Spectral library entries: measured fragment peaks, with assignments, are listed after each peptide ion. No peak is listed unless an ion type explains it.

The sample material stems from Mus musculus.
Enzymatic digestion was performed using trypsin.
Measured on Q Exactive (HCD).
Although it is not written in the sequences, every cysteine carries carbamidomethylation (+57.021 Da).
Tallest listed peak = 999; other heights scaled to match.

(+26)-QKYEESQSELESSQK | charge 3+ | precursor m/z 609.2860
127.086 138 a_1
129.102 435 y_1-H2O
130.086 185 y_1-NH3
136.075 263 imm Y
147.112 307 y_1
155.081 161 b_1
189.086 158 int ES-CO
198.087 156 int SQ-H2O
199.070 311 int ES-H2O
215.138 152 int EL-CO
216.097 246 int SQ
217.081 270 int ES
243.133 189 int EL
257.160 118 y_2-H2O
258.144 234 y_2-NH3
265.117 101 int YE-CO
266.149 325 b_2-NH3
275.170 166 y_2
283.175 124 b_2
285.119 99 int SQS-H2O
293.112 175 int YE
303.128 97 int SQS
330.166 87 int SEL
362.202 296 y_3
387.175 102 b_6-H2O++
396.185 99 b_6++
429.212 189 b_3-NH3
446.239 105 b_3
449.234 819 y_4
509.244 86 y_9-H2O++
558.254 296 b_4-NH3
560.267 234 y_5-H2O
575.281 110 b_4
578.277 837 y_5
687.296 349 b_5-NH3
691.360 999 y_6
704.323 147 b_5
773.344 147 b_6-H2O
774.335 103 b_6-NH3
791.354 131 b_6
802.391 161 y_7-H2O
820.402 403 y_7
889.426 87 y_8-H2O
907.434 917 y_8
1018.469 125 y_9-NH3
Reliability: 90%